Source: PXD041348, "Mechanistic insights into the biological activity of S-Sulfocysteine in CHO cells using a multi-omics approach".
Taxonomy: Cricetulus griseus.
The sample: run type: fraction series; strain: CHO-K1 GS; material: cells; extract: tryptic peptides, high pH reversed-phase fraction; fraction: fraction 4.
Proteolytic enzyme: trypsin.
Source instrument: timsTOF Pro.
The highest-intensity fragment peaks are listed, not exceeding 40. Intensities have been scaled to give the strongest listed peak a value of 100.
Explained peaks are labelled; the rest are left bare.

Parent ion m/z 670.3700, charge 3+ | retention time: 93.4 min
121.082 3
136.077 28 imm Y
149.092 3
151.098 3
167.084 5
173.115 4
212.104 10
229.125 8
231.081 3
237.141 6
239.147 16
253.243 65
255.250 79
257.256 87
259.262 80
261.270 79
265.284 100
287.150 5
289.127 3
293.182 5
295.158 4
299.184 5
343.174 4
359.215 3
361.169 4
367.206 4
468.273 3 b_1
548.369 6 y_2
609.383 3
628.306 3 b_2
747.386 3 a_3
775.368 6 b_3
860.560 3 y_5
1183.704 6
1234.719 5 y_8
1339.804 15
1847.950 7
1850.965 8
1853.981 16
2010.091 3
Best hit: (tmtpro)-YC(cam)FPNYVGRPK(tmtpro)
Estimated confidence: 90%
Mods: a TMTpro tag on the N-terminus, carbamidomethylation on C2 and a TMTpro tag on K11
Elemental formula: C81[13C]14H143N19[15N]4O22S
Mass error: +1.6 ppm
Intensity explained: 8%
Neutral mass: 2008.088 Da
Order not fixed by the main ion series: P4-Y6, V7-R9, P10-K11